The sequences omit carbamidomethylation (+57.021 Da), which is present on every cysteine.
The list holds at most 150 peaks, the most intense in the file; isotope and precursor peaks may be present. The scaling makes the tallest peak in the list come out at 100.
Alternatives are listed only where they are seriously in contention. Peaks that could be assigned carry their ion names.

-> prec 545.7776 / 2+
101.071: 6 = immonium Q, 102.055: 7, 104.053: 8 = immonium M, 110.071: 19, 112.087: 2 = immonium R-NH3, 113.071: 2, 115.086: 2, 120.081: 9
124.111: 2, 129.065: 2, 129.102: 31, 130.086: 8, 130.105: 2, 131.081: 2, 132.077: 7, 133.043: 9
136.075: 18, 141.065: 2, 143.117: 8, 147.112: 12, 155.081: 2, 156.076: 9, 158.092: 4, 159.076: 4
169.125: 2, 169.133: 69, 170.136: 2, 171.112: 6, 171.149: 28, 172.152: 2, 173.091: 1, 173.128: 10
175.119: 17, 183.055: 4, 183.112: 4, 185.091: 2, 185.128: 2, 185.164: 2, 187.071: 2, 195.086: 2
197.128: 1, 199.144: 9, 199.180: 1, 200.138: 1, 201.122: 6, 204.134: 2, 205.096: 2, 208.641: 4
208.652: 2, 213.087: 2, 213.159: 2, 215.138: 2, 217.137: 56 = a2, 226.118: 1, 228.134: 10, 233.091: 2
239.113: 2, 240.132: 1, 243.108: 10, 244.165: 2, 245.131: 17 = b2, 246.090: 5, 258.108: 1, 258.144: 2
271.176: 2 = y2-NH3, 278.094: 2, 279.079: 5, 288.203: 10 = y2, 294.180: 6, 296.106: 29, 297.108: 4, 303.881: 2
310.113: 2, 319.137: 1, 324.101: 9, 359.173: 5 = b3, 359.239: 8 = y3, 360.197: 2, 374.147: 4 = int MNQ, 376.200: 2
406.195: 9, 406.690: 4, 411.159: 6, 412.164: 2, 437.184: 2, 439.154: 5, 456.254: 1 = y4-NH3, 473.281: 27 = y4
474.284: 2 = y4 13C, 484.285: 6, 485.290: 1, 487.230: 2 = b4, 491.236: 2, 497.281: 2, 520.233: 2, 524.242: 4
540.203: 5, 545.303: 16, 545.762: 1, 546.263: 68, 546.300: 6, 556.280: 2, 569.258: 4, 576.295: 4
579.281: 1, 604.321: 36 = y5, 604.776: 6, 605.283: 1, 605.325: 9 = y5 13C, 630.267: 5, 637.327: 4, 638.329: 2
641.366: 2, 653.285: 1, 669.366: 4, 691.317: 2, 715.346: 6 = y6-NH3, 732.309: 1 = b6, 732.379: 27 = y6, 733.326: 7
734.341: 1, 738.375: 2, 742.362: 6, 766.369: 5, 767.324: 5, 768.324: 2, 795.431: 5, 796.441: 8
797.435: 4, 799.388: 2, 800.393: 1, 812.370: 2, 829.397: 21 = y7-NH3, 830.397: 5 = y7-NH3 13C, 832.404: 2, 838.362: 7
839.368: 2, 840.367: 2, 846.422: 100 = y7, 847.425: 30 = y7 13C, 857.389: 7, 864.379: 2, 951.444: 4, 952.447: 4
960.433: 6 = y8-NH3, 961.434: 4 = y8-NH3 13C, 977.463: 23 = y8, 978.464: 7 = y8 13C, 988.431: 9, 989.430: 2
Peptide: LMNQMNARL
Assignment confidence: very strong
Competing matches: -
Modifications: none; Formula: C44H79N15O13S2; Calculated monoisotopic mass: 1089.5423 Da; Cleavages seen: 7 of 8; Taxon: Homo sapiens; Residues the ladder does not order: R8-L9

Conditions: Species sampled: Homo sapiens. The protease here was trypsin. Spectra were acquired by HCD fragmentation; the instrument was Q Exactive.